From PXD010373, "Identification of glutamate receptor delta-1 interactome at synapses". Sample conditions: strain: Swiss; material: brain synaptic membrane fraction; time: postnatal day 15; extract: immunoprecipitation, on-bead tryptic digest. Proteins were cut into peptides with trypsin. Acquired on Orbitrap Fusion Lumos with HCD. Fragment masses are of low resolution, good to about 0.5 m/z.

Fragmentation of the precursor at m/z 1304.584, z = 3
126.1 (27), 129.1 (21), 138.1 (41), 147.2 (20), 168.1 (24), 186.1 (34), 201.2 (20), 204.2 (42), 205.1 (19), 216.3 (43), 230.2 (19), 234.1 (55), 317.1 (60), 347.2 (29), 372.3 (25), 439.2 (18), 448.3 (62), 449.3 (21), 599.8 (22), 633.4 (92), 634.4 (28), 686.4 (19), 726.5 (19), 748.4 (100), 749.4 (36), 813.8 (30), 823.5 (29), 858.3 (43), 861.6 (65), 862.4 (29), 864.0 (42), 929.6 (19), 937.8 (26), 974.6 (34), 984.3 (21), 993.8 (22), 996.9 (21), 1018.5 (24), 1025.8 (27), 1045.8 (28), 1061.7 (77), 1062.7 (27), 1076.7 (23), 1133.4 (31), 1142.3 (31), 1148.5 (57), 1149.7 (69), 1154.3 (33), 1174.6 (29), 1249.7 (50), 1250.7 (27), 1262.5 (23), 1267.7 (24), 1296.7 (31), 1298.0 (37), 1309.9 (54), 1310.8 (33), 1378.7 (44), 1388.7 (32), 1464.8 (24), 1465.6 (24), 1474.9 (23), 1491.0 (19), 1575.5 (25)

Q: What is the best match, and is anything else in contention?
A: DSNMPDSRDDQQQGASLGTSQDNSQTSSLIDGQTLSK
Estimated probability: 99%

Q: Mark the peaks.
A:
147.2	y1
234.1	y2
347.2	y3
448.3	y4
633.4	y6
748.4	y7
861.6	y8
974.6	y9
1061.7	y10
1148.5	y11
1249.7	y12
1464.8	y14
1262.5	y25++
317.1	b3
1018.5	b9
1133.4	b10
823.5	b15++
1045.8	b20++
129.1	y1-H2O
449.3	y4 isotope
634.4	y6 isotope
749.4	y7 isotope
862.4	y8 isotope
1062.7	y10 isotope
1250.7	y12 isotope
1465.6	y14 isotope

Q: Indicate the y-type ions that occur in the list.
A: y1, y2, y3, y4, y6, y7, y8, y9, y10, y11, y12, y14 and y25.

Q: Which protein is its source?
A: Long-chain-fatty-acid--CoA ligase ACSBG1 (Acsbg1, Q99PU5), residues 15 to 51.